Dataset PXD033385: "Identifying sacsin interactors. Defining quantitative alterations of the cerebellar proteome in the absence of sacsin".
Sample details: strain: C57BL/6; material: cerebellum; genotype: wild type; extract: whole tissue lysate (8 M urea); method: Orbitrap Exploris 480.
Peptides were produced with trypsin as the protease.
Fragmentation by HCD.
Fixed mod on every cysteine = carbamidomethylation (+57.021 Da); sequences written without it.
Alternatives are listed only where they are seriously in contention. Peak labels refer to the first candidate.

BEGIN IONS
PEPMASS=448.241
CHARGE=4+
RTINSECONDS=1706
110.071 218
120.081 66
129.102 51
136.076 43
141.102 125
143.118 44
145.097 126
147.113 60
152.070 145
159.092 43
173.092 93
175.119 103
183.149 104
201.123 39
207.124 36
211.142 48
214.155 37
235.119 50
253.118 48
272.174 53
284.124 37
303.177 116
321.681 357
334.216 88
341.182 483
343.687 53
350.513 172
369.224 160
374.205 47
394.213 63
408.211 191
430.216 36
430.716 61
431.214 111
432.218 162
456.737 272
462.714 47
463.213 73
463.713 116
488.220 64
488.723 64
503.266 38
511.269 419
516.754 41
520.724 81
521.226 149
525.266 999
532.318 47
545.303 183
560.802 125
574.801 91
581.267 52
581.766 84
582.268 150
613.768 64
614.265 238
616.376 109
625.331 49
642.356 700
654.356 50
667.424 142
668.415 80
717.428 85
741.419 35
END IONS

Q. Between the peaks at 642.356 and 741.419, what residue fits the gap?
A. The gap amounts to 99.063; the matching residue is valine (V) at residue mass 99.068.

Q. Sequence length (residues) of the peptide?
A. Peptide length = 14 residues.

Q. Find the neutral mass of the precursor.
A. Multiplying (m/z − 1.00728) by 4 gives a neutral mass of 1788.935 Da.

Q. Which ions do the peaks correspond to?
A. imm H 110.071; imm F 120.081; y1 175.119; internal PL-28 183.149; internal PH-28 207.124; internal PL 211.142; internal PH 235.119; y2 303.177; y5(2+) 321.681; b5(2+) 343.687; b8(3+) 350.513; b6(2+) 408.211; y3 432.218; b7(2+) 456.737; b8-17(2+) 516.754; b8(2+) 525.266; y4 545.303; b9(2+) 574.801; y5-17 625.331; y5 642.356; y6 741.419

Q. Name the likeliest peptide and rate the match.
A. {"RRFPEEPHVPLEQR": 0.99}

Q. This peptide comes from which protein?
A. 5'(3')-deoxyribonucleotidase, cytosolic type (NT5C, Q8TCD5, Homo sapiens), residues 28 to 41 (not unique: other genes encoding it, 1).

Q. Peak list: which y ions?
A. y1, y2, y3, y4, y5 and y6.

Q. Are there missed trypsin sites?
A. missed=2; after R1 and R2.

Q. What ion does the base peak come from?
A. The signal at m/z 525.266 is annotated b8(2+): the first 8 residues (RRFPEEPH), charge 2+.